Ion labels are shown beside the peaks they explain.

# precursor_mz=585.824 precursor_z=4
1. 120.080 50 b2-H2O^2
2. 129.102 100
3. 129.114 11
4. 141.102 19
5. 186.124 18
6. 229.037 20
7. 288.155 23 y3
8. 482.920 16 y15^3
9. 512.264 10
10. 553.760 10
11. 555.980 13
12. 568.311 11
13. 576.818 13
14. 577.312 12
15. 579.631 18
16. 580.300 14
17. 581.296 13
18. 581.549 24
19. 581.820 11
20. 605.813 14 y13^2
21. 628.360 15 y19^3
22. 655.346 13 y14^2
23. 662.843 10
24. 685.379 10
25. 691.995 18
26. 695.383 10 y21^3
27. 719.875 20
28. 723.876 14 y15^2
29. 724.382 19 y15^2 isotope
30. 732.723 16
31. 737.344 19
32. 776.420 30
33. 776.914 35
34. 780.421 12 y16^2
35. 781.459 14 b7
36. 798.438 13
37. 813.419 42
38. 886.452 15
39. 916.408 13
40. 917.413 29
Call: KQSNPLLIHVDTKAGHGAGKPTA
Assignment confidence: 0.90
Theoretical neutral mass: 2339.2710 Da | Explained intensity: 25% | Organism: Homo sapiens | Precursor neutral mass: 2339.267 Da | Order taken from the database: K1-Q2, S3-N4, P5-L7, D11-K20, P21-A23

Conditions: Sampled organism(s): Homo sapiens. Recorded for this sample: material: frontal cortex; clinical group: Alzheimer's disease. Enzyme used for proteolysis: Lys-N. For these measurements the instrument was Orbitrap Eclipse and fragmentation was done by HCD.